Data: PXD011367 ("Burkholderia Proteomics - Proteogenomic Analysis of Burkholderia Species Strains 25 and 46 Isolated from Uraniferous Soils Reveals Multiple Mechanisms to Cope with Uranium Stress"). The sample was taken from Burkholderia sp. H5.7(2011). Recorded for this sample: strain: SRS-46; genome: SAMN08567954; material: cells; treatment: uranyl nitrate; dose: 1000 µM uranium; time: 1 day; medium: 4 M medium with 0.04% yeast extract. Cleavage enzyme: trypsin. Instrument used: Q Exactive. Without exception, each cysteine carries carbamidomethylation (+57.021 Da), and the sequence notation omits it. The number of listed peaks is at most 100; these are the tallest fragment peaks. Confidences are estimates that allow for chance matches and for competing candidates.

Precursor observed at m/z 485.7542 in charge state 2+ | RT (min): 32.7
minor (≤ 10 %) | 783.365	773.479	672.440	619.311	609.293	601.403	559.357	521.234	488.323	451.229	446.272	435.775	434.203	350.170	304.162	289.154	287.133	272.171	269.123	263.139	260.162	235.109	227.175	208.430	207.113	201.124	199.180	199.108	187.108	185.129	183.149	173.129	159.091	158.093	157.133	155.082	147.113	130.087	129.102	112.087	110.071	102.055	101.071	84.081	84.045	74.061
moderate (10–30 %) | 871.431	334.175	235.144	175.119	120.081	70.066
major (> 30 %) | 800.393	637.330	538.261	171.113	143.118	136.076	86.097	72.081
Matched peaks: {"imm V": 72.081, "imm Y": 136.076, "y4": 538.261, "y6": 800.393, "a2": 143.118, "b2": 171.113, "y5": 637.330, "y7": 871.431, "internal YV-CO": 235.144, "y1": 175.119, "b3": 334.175, "imm F": 120.081, "internal AY-CO": 207.113, "y3": 451.229, "internal YV": 263.139, "internal AY": 235.109, "y2-NH3": 287.133, "y1-NH3": 158.093, "imm E-H2O": 84.045, "y4-NH3": 521.234, "internal VS": 187.108, "imm E": 102.055, "internal YVS": 350.170, "y2": 304.162, "imm R-NH3": 112.087, "y3-NH3": 434.203, "y6-NH3": 783.365}
Rank 1: VAYVSFER
Probability: 99%
Molecular formula: C45H67N11O13
Calculated monoisotopic mass: 969.4920 Da
Cleavages seen: 7 of 7
Measured neutral mass: 969.494 Da